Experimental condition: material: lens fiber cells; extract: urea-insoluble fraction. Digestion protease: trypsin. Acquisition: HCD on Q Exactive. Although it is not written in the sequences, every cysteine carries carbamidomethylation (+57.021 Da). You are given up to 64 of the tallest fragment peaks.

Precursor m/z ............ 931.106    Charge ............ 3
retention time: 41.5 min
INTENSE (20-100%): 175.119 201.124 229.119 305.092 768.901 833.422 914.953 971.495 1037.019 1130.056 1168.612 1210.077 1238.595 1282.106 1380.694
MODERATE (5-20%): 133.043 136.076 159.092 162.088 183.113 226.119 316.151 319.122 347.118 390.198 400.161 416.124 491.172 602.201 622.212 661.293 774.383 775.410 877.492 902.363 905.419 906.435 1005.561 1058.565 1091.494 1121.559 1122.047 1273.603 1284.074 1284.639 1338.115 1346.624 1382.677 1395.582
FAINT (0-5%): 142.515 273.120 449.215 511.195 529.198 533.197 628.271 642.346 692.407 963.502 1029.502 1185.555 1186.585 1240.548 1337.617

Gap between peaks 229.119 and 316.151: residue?
Here the gap is 87.032, a match for serine (S) with its residue mass of 87.032.

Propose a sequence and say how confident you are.
VESGCWMLYERPN(deam)YQGQQYLLR
Match probability: 0.98

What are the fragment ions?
{"y20^2+": 1282.106, "y15^2+": 971.495, "y16^2+": 1037.019, "y14^2+": 914.953, "a2": 201.124, "y17^2+": 1130.056, "b2": 229.119, "y9": 1168.612, "int(SGC)": 305.092, "y12^2+": 768.901, "y11": 1380.694, "y13^2+": 833.422, "y1": 175.119, "y18^2+": 1210.077, "y21^2+": 1346.624, "immonium C(cam)": 133.043, "y7": 877.492, "immonium W": 159.092, "y21-NH3^2+": 1338.115, "b3": 316.151, "y14-NH3^2+": 906.435, "int(CW)": 347.118, "int(CW-CO)": 319.122, "int(SGCW)": 491.172, "immonium Y": 136.076, "y5": 692.407, "y21-H2O^2+": 1337.617, "int(YER)": 449.215}